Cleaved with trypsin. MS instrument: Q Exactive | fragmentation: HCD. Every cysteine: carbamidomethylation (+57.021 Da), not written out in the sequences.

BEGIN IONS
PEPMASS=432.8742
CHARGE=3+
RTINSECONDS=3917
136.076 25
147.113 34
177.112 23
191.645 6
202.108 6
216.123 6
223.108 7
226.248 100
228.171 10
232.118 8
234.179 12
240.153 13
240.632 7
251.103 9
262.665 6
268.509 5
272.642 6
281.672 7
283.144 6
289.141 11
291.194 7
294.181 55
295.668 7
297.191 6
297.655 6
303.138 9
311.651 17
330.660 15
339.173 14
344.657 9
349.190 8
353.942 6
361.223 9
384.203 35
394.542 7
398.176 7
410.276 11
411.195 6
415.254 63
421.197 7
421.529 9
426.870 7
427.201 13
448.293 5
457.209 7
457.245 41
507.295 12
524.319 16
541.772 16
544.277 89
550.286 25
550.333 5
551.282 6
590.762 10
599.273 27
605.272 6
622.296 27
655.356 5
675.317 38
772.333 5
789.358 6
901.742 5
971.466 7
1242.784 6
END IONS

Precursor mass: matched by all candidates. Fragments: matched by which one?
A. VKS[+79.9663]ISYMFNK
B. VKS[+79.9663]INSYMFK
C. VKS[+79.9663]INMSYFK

VKS[+79.9663]INMSYFK, candidate C. b and y ions that find a matching peak: 4 for A, 8 for B and 11 for C.

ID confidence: 0.99
Interpreted peaks: [(147.11, "y1"), (294.18, "y2"), (457.25, "y3"), (544.28, "y4"), (272.64, "y4^2"), (675.32, "y5"), (789.36, "y6"), (599.27, "y9^2"), (228.17, "b2"), (622.30, "b5"), (311.65, "b5^2"), (772.33, "y6-NH3"), (971.47, "y8-H3PO4"), (550.29, "y9-H3PO4^2"), (590.76, "y9-NH3^2"), (297.19, "b3-H3PO4"), (410.28, "b4-H3PO4"), (524.32, "b5-H3PO4"), (605.27, "b5-NH3"), (262.67, "b5-H3PO4^2"), (303.14, "b5-NH3^2"), (655.36, "b6-H3PO4"), (426.87, "p-H2O^3"), (427.20, "p-NH3^3"), (223.11, "int. SY-CO"), (251.10, "int. SY"), (136.08, "immonium Y")]